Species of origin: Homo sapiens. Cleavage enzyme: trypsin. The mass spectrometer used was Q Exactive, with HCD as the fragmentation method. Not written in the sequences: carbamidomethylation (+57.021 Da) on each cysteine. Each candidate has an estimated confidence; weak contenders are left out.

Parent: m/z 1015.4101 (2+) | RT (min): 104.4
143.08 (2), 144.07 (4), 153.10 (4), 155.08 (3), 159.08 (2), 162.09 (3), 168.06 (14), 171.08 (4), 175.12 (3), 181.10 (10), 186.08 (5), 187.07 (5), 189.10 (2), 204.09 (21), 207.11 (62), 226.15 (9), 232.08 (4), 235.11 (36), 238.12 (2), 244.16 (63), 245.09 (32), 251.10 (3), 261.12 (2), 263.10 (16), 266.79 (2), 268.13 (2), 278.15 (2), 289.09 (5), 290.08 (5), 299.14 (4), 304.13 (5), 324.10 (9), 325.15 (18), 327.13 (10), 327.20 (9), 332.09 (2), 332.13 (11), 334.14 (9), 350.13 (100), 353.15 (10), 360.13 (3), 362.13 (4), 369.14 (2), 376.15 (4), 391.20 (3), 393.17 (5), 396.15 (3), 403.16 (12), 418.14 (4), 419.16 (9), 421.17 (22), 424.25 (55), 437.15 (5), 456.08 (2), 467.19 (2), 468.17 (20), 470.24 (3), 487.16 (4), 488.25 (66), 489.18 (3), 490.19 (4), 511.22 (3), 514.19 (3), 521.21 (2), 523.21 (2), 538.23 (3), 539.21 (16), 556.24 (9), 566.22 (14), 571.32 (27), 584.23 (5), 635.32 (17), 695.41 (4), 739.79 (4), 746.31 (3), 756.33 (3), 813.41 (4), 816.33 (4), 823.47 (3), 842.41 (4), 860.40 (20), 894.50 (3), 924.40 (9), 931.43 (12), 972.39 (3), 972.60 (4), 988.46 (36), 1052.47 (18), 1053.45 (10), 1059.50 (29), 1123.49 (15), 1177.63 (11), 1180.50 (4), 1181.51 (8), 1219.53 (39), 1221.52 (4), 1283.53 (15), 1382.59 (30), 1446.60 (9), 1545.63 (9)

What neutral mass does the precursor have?
Result 2028.806 Da; calc: (m/z − 1.00728) × 2.

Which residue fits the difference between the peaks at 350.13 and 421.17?
The difference is 71.04, which corresponds to alanine (A), residue mass 71.04.

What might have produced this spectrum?
* SFDAYYCAGACEFPM(ox)PK - confident

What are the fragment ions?
mz,ion
159.08,internal-DA-CO
187.07,internal-DA
207.11,a2
226.15,y2-H2O
232.08,internal-CA
235.11,b2
244.16,y2
245.09,internal-PM(ox)
263.10,internal-FD
289.09,internal-CAG
290.08,internal-CE
324.10,internal-YC
327.20,y3-CH4SO
332.13,b3-H2O
334.14,internal-FDA
350.13,b3
391.20,y3
393.17,a4
403.16,b4-H2O
418.14,internal-GACE
421.17,b4
424.25,y4-CH4SO
437.15,internal-CEF
470.24,y4-H2O
487.16,internal-YYC
488.25,y4
521.21,internal-EFPM(ox)
556.24,a5
566.22,b5-H2O
571.32,y5-CH4SO
584.23,b5
635.32,y5
860.40,y7-CH4SO
924.40,y7
931.43,y8-CH4SO
988.46,y9-CH4SO
1052.47,y9
1059.50,y10-CH4SO
1123.49,y10
1219.53,y11-CH4SO
1283.53,y11
1382.59,y12-CH4SO
1446.60,y12

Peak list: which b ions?
b2, b3, b4 and b5.